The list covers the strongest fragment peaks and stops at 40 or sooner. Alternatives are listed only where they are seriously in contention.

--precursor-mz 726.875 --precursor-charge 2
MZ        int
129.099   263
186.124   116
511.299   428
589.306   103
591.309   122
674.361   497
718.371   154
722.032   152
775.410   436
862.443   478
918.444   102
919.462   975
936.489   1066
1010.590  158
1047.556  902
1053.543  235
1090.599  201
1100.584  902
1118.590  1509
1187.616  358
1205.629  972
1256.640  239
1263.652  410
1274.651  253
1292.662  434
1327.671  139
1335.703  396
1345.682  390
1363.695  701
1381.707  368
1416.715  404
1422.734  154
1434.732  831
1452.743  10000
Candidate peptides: {"SPRAVYTSGKASSAA": "99%"}
Elemental formula: C61H101N19O22
Monoisotopic mass: 1451.7369 Da
Bonds covered: 10 of 14
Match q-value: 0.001
Protein: DNA replication licensing factor MCM6 (MCM6, Q14566)
Order not shown by the fragments: S1-V5
What each peak is: 1452.74 = parent; 1118.59 = b11; 919.46 = b9; 1205.63 = b12; 1047.56 = b10; 1100.58 = b11-H2O; 1363.70 = b14; 674.36 = b6; 862.44 = b8; 775.41 = b7; 1292.66 = b13; 511.30 = b5; 1335.70 = a14; 1345.68 = b14-H2O; 1187.62 = b12-H2O; 1274.65 = b13-H2O; 1090.60 = a11; 591.31 = y7

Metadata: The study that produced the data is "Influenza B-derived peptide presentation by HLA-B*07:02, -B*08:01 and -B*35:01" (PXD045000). Sample source (organism): Homo sapiens. Sample details: strain: C1R.B*07:02; material: B-lymphoblastoid cells; genotype: transfected with HLA-B*07:02; treatment: uninfected; extract: HLA class I peptides immunopurified with W6/32 antibody; fraction: pool 6. The peptides were measured without protease digestion. The instrument used was Q Exactive.